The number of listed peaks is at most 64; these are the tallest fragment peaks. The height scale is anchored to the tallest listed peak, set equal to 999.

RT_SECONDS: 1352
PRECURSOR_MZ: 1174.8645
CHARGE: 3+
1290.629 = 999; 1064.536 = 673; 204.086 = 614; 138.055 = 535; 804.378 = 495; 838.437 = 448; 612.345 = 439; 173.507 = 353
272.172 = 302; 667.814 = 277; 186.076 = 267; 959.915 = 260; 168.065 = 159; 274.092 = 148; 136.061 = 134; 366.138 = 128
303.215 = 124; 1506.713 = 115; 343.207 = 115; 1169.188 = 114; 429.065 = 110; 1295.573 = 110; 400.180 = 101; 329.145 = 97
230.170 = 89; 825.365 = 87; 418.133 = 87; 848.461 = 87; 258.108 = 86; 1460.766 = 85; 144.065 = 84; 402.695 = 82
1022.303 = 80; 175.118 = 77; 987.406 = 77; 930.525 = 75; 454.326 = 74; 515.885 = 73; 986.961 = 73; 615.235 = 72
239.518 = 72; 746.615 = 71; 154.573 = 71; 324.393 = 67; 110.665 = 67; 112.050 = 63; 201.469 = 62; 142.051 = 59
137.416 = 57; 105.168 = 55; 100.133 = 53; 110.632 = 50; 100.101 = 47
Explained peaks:
* 230.170 = intact tag
* 667.814 = b9++
* 825.365 = b12++
* 959.915 = b15++
* 1169.188 = prec-NH3+++
* 1290.629 = y9+
Proposed sequence: TEC[Carbamidomethyl]EGK[TMT6plex]REDEGEPGDEGQLEDEGNQEK[TMT6plex]
Probability: 60%
Lower-ranked matches: none close
Measured neutral mass: 3521.572 Da

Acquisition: The biological source of the sample is Homo sapiens. Proteins were subjected to digestion with trypsin. Which instrument and fragmentation? LTQ Orbitrap and HCD.